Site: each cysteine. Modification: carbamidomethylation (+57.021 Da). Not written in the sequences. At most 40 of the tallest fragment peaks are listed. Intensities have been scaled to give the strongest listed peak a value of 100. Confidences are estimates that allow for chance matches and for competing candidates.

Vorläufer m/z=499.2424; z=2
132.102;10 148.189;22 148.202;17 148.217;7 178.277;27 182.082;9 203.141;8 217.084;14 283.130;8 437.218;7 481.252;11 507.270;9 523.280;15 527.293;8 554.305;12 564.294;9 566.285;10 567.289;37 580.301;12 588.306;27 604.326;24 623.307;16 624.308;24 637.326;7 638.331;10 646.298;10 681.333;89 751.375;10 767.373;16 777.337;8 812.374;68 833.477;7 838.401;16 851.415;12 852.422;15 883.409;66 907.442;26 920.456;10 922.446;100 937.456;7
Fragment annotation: 132.10 -> y1 +I, 203.14 -> y2 +A, 604.33 -> y6, 588.31 -> z6, 751.38 -> z7 +Y, 852.42 -> z8 +T, 567.29 -> c4, 624.31 -> c5 +G, 681.33 -> c6 +G, 812.37 -> c7 +M, 883.41 -> c8 +A, 851.42 -> y8-NH3, 646.30 -> b6-H2O, 777.34 -> b7-H2O, 566.29 -> c4-H, 623.31 -> c5-H
Suggested sequence: ETYRGGMAI 0.99
Modified residues: none
Calculated mass: 996.4699 Da
Explained intensity: 53%
Protein: Bifunctional coenzyme A synthase (COASY, Q13057)
Organism: Homo sapiens
Precursor neutral mass: 996.470 Da

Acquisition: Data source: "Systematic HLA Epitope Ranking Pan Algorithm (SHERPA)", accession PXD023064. Species of origin: Homo sapiens. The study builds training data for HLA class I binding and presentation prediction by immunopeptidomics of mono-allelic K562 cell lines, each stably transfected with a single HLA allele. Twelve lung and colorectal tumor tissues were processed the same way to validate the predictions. No digest: the peptides were measured without adding a protease. Data were collected with EThcD fragmentation on Orbitrap Fusion Lumos.